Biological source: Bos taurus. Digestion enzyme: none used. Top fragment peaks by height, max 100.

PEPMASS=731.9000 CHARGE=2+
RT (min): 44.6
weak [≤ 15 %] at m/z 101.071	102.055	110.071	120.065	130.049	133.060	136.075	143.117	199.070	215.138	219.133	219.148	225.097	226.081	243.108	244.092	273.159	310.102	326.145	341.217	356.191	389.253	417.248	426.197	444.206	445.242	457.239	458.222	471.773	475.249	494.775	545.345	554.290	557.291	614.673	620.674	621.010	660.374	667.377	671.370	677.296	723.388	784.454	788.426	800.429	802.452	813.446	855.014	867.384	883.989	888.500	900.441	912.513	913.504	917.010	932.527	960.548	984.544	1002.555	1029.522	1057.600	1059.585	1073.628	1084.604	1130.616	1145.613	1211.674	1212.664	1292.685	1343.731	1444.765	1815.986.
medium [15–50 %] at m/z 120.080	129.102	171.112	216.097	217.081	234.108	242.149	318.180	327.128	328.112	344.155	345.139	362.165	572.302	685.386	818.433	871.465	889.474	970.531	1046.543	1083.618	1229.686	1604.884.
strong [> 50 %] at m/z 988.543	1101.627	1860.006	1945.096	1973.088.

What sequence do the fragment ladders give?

A precursor at m/z 731.9000 with charge 2+ means a neutral mass of 1461.785 Da.

y series, C-terminal end first, starting from the mass of water plus a proton (19.018):
y1 120.065: +101.047 = T
y2 234.108: +114.043 = N
y3 362.165: +128.057 = Q
y4 475.249: +113.084 = L/I
y 1046.543: +571.294 = a stretch that the mass alone does not identify
y 1145.613: +99.070 = V
y 1292.685: +147.072 = F
Step from the final y ion to the whole peptide (MH+): 170.11 = a gap (could be A + V, or G + L/I, in either order)

With a proton (1.007) as the starting point, the b ladder from the N-terminus reads:
b2 171.112: +170.105 = a gap (could be A + V, or G + L/I, in either order)
b3 318.180: +147.068 = F
b4 417.248: +99.068 = V
b5 545.345: +128.097 = K
b6 660.374: +115.029 = D
b7 788.426: +128.052 = Q
b8 889.474: +101.048 = T
b9 988.543: +99.069 = V
b10 1101.627: +113.084 = L/I
b11 1229.686: +128.059 = Q
b12 1343.731: +114.045 = N
How far from the last b ion to MH+ minus water? 101.05 = T

Reading, N- to C-terminus: [170.105 Da]FVKDQTVLQNT (unresolved stretches are given as masses). Any L could be I.

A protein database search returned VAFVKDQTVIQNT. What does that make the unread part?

Gap 170.105 -> VA (170.106)
Peptide mass: 1461.783 Da (calculated).

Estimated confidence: 0.99
Peak annotations: [(101.071, "Q immonium"), (102.055, "y1-18"), (120.065, "y1"), (120.080, "F immonium"), (143.117, "a2"), (171.112, "b2"), (216.097, "y2-18"), (217.081, "y2-17"), (234.108, "y2"), (242.149, "internal IQ"), (243.108, "internal QN"), (244.092, "internal DQ"), (318.180, "b3"), (341.217, "internal VIQ"), (344.155, "y3-18"), (345.139, "y3-17"), (356.191, "internal IQN"), (362.165, "y3"), (389.253, "a4"), (417.248, "b4"), (444.206, "internal DQTV"), (445.242, "b8^2+"), (457.239, "y4-18"), (458.222, "y4-17"), (475.249, "y4"), (494.775, "b9^2+"), (545.345, "b5"), (557.291, "y5-17"), (660.374, "b6"), (723.388, "prec-17^2+"), (788.426, "b7"), (871.465, "b8-18"), (889.474, "b8"), (900.441, "y8-18"), (960.548, "a9"), (970.531, "b9-18"), (988.543, "b9"), (1029.522, "y9-17"), (1046.543, "y9"), (1073.628, "a10"), (1083.618, "b10-18"), (1084.604, "b10-17"), (1101.627, "b10"), (1145.613, "y10"), (1211.674, "b11-18"), (1212.664, "b11-17"), (1229.686, "b11"), (1292.685, "y11"), (1343.731, "b12")]